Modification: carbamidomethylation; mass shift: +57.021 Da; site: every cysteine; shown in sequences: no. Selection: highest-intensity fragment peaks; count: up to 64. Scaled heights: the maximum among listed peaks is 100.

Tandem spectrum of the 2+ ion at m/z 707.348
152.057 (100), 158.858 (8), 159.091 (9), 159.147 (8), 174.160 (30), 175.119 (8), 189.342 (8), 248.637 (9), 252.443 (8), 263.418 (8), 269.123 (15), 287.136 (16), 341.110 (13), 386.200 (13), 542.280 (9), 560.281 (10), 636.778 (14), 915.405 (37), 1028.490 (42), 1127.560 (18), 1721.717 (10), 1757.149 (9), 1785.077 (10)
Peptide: ASQVINTMMSGFK
Conf.: 0.90
Runners-up: nothing close
Modified residues: none | Elemental formula: C60H100N16O19S2 | Calculated mass: 1412.6792 Da | Intensity explained: 34% | Backbone bonds with an ion: 3 of 12 | From protein: Small Nuclear RNA (snRNA) Associated protein (sna-2, Q94050) | Position in protein: 651-663 | Observed mass: 1412.681 Da
Matched peaks: y9 = 1028.490 | y8 = 915.405 | y10 = 1127.560 | b3 = 287.136 | b3-H2O = 269.123 | b4 = 386.200

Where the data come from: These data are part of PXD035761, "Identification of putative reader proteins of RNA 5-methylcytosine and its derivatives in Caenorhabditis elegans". The sample originates from Caenorhabditis elegans. Conditions of this sample: material: whole worm lysate, RNA bait pulldown; time: gravid adult; medium: NGM plates with E. coli HB101. Enzyme used for proteolysis: trypsin. Spectra were acquired on Q Exactive. Fragment peaks have been charge-reduced to 1+ wherever their charge could be determined.